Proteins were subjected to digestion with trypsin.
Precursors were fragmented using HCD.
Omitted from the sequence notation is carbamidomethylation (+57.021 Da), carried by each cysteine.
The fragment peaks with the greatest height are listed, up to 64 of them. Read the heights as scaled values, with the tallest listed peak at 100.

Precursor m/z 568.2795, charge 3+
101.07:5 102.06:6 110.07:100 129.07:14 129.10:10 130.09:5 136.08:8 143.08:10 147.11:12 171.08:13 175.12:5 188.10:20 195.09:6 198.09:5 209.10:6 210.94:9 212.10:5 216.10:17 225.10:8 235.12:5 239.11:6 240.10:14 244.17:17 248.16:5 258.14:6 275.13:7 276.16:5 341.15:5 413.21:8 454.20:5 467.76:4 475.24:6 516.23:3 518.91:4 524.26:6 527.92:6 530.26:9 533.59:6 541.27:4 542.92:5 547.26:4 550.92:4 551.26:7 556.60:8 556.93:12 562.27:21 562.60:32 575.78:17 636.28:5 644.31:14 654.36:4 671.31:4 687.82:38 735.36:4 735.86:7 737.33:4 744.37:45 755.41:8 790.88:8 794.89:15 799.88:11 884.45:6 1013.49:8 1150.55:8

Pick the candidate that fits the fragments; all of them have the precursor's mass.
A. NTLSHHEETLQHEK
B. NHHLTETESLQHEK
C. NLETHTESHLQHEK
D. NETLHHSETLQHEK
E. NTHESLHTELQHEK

A, peptide NTLSHHEETLQHEK. Matched b and y fragment ions: 15 for A, 7 for B, 6 for C, 8 for D and 9 for E.

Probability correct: 99%
Assignments:
imm Q 101.07
imm E 102.06
imm H 110.07
y1-H2O 129.10
y1-NH3 130.09
y1 147.11
a2 188.10
b2-H2O 198.09
b2 216.10
int(SH) 225.10
y2-H2O 258.14
int(HH) 275.13
y2 276.16
y3 413.21
int(LSHH) 475.24
b9-H2O^2 516.23
y13^3 530.26
y4 541.27
precursor-H2O^3 562.27
precursor-NH3^3 562.60
y9^2 575.78
y10^2 644.31
y5 654.36
y11^2 687.82
y12-H2O^2 735.36
y12-H2O^2 13C 735.86
y12^2 744.37
y6 755.41
y13^2 794.89
y7 884.45
y8 1013.49
y9 1150.55